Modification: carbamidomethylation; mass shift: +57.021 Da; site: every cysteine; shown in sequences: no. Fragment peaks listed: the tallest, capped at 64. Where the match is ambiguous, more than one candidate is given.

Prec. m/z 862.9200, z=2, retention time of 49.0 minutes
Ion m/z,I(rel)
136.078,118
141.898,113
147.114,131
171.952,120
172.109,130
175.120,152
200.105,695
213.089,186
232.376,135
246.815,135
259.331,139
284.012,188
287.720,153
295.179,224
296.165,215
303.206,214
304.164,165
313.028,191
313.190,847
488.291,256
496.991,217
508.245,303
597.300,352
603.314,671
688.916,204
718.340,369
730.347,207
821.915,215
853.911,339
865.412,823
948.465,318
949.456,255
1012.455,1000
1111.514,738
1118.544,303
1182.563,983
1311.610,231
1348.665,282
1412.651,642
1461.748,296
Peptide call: QALTEAVM(+15.99)FDDAIER 0.99
Modifications: oxidation on M8; Formula: C73H117N19O27S; Mass error: +9.7 ppm; Source protein: Intestinal-type alkaline phosphatase (ALPI, P09923); Protein positions: 345-359; Taxon: Homo sapiens; Order not fixed by the main ion series: Q1-A2, A12-I13
Fragment matches: 175.120 = y1 | 304.164 = y2 | 488.291 = y4 | 603.314 = y5 | 718.340 = y6 | 865.412 = y7 | 1012.455 = y8 | 1111.514 = y9 | 1182.563 = y10 | 1311.610 = y11 | 1412.651 = y12 | 200.105 = b2 | 313.190 = b3 | 295.179 = b3-H2O | 296.165 = b3-NH3 | 597.300 = b6-NH3 | 172.109 = a2 | 853.911 = prec-H2O(2+)

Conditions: The specimen is from Homo sapiens. These are HCD spectra.